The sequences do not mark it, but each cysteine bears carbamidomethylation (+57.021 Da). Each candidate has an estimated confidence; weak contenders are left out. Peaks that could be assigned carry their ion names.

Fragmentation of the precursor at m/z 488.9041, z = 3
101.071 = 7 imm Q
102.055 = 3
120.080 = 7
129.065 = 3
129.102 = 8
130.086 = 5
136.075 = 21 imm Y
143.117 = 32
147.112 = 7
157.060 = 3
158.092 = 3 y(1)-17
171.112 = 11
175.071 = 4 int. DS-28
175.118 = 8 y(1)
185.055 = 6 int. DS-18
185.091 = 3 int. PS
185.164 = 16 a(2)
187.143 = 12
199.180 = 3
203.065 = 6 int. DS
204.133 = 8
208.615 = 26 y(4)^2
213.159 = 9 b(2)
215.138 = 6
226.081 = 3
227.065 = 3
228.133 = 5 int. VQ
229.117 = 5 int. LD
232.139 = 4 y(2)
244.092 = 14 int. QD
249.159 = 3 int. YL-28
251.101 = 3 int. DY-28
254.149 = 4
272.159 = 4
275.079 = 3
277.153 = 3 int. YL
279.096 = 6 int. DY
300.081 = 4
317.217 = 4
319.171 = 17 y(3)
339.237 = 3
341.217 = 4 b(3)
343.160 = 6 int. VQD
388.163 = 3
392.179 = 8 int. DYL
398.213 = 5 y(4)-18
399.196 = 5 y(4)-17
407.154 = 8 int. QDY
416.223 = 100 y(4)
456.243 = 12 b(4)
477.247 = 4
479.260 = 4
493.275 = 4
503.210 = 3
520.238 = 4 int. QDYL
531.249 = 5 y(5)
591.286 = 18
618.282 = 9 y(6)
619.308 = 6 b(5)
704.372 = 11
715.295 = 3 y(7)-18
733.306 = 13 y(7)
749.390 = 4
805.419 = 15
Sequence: IVQDYLDSDPSGR (99%)
Mods: none
Monoisotopic mass: 1463.6892 Da
Intensity explained: 64%
Cleavages seen: 11 of 12
From protein: Scinderin like a (scinla, A0A671V506)
Position in protein: 666-678
Neutral mass: 1463.690 Da
Residues the ladder does not order: I1-V2

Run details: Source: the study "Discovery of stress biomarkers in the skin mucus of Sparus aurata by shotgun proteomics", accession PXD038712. Derived from Sparus aurata. Experimental condition: material: skin mucus; treatment: hypoxia. Enzyme used for proteolysis: trypsin. The experiment used Q Exactive as its mass spectrometer.